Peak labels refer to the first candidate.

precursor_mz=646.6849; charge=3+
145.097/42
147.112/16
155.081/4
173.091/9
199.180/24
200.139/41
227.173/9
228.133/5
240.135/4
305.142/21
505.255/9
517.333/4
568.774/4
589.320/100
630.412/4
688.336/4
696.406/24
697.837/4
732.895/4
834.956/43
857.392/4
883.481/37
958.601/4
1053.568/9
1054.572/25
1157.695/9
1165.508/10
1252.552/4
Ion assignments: y1+ = 147.112 | y5+ = 517.333 | y6+ = 630.412 | y9+ = 958.601 | y11+ = 1157.695 | y13++ = 696.406 | y16++ = 834.956 | y17++ = 883.481 | y17+++ = 589.320 | b2+ = 173.091 | b2-H2O+ = 155.081 | a2+ = 145.097 | LI-CO internal = 199.180 | LI internal = 227.173
Best hit: TAPGGYPHAQSLQLGSLIK (probable, 90%)
Mods: none
Molecular formula: C87H140N24O26
Monoisotopic mass: 1937.0371 Da
Mass error: -2.2 ppm
Explained intensity: 69%
Bonds covered: 8 of 18
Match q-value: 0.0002
Source protein: Periplasmic dipeptide transport protein (dppA-IV, Q88C98)
Protein positions: 128-146
Precursor neutral mass: 1937.033 Da

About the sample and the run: The specimen is from Pseudomonas putida KT2440. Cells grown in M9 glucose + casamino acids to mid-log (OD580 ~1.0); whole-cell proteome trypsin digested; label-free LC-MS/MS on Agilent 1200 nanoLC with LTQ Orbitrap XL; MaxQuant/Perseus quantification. Recorded for this sample: strain: PaW85 (KT2440 isogenic); material: whole cells; genotype: wild type; medium: M9 glucose + casamino acids; time: mid-log phase. Protein cleavage by trypsin. Instrument = LTQ Orbitrap XL.